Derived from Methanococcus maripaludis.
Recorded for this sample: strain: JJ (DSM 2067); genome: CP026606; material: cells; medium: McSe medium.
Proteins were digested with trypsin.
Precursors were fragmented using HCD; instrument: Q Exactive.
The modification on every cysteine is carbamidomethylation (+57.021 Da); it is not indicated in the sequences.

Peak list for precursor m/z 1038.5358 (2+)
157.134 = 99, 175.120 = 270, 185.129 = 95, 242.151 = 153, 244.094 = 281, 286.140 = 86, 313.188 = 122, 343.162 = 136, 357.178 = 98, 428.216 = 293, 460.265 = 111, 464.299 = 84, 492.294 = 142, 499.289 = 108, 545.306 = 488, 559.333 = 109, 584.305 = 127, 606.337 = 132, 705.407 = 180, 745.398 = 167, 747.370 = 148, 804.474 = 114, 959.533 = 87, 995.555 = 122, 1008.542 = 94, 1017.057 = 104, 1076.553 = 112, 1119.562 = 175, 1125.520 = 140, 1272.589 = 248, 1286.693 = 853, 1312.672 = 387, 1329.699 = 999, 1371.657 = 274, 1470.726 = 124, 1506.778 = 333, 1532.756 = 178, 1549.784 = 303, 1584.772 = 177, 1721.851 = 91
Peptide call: IGAIHNVVFSGFSSDALADR
Conf.: 99%
Formula: C92H142N26O29
Monoisotopic mass: 2075.0436 Da
Precursor error: +6.5 ppm
Explained intensity: 52%
Precursor neutral mass: 2075.057 Da
Order not fixed by the main ion series: I1-A3, I4-H5, S10-S13, S14-D15, A16-D19
What each peak is:
internal AI-CO: 157.13
y_1: 175.12
internal AI: 185.13
b_3: 242.15
internal NVV: 313.19
a_5: 464.30
b_5: 492.29
y_5: 545.31
b_6: 606.34
b_7: 705.41
y_7: 747.37
b_8: 804.47
y_11: 1125.52
y_12: 1272.59
b_13-NH3: 1312.67
b_13: 1329.70
y_13: 1371.66
y_14: 1470.73
y_15: 1584.77